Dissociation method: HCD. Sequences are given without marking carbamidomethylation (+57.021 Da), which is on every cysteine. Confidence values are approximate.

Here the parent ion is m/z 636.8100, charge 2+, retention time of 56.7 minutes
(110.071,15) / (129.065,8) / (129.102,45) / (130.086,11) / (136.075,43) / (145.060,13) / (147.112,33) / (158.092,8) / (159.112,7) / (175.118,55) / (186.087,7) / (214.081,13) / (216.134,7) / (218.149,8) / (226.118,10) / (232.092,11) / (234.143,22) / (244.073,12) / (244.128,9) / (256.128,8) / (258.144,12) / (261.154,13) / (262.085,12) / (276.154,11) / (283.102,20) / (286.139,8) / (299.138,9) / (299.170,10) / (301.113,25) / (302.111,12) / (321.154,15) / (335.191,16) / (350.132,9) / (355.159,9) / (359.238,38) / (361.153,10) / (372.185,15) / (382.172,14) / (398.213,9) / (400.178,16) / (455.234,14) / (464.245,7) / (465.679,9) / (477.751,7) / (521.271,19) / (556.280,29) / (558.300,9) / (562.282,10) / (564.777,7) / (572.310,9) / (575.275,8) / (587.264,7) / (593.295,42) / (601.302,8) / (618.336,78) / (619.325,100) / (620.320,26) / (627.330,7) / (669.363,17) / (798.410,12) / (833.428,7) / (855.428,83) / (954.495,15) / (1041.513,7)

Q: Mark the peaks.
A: y8 (855.43); y1-H2O (129.10); y12 2+ (593.30); y1 (147.11); y5 (556.28); b4-H2O (301.11); y10 2+ (521.27); y6 (669.36); b5-H2O (400.18); y9 (954.50); immonium H (110.07); y4 (455.23); b3-H2O (214.08); b2 (145.06); y2 (261.15); y7 (798.41); b3 (232.09); y1-NH3 (130.09); y3 (398.21); y2-NH3 (244.13); internal VGE (286.14); y9 2+ (477.75); y11 2+ (564.78)

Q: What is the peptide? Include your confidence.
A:
1) SGSSVGEITGHNK, probability 0.99

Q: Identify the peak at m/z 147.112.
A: m/z: 147.112 | Ion: y1 | Description: the last residue (K), charge 1+

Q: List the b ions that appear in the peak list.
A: b2 and b3.

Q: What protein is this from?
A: WD repeat-containing protein 1 (WDR1, O75083), residues 135 to 147.